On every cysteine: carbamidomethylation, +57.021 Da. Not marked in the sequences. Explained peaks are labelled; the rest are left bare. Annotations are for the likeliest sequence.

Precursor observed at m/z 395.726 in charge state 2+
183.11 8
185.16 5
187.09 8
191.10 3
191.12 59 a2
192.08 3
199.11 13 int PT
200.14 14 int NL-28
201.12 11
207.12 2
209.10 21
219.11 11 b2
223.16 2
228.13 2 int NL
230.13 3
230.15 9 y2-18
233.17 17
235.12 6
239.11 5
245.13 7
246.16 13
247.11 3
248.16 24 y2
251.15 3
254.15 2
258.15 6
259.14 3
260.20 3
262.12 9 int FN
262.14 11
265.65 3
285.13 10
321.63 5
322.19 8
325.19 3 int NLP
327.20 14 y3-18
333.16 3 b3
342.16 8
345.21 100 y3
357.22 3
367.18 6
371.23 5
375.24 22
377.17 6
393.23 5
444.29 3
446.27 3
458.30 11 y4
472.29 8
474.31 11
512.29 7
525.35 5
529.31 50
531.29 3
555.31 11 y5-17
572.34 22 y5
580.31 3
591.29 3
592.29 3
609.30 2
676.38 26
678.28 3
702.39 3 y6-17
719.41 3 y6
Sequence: AFNLPTK [confident, 99%]
Theoretical neutral mass: 789.4385 Da
Intensity explained: 47%
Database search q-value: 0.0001
Measured neutral mass: 789.437 Da
Order taken from the database: T6-K7
Probable second peptide in the scan: IFGPVTR (2+, m/z 395.23): y3 375.24; y4 472.29; y5 529.31; y6 676.38

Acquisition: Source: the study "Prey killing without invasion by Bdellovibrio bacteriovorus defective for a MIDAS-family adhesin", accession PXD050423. Sample details: organism: Escherichia coli prey with Bdellovibrio bacteriovorus predator; strain: B. bacteriovorus HD100 Δbd0875 on E. coli S17-1; material: empty bdelloplasts enriched by Percoll gradient; genotype: predator deletion of bd0875 (MIDAS adhesin). Digestion protease: trypsin. Run on Q Exactive, fragmented with HCD.